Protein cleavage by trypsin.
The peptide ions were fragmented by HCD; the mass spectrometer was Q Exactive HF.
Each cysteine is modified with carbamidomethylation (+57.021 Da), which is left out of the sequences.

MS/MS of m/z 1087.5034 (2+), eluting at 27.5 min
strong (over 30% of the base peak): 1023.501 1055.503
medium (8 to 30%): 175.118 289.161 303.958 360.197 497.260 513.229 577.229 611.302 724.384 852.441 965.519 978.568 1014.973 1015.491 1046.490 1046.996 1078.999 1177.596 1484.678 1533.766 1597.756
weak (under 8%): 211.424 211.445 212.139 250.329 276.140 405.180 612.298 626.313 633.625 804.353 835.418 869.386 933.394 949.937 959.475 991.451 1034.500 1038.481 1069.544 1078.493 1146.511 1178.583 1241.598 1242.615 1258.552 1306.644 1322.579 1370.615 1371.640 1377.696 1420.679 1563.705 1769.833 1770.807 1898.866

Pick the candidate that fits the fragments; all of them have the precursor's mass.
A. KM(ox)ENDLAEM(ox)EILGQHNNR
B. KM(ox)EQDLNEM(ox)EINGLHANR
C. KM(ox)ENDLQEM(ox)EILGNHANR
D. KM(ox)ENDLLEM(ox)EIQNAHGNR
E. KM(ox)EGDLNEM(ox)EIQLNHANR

E
Ion matches (b and y): 7 for A, 9 for B, 11 for C, 7 for D and 21 for E.

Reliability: firm, 99%
Labelled peaks: precursor-CH4SO++ (1055.503), y7 (852.441), precursor-NH3++ (1078.999), y4 (497.260), y5 (611.302), b5 (577.229), y6 (724.384), y13-CH4SO (1533.766), y3 (360.197), y8 (965.519), y13 (1597.756), y12 (1484.678), b5-CH4SO (513.229), y2 (289.161), y1 (175.118), b6-CH4SO (626.313), precursor-H2O++ (1078.493), b11 (1322.579), y16++ (949.937), b8 (933.394), y16 (1898.866), y15 (1769.833), y10 (1241.598), b11-CH4SO (1258.552), y10-H2O++ (612.298), b2-CH4SO (212.139), y11-CH4SO (1306.644), b3 (405.180), b17-H2O++ (991.451), b13 (1563.705), y7-NH3 (835.418), b2 (276.140), b7 (804.353)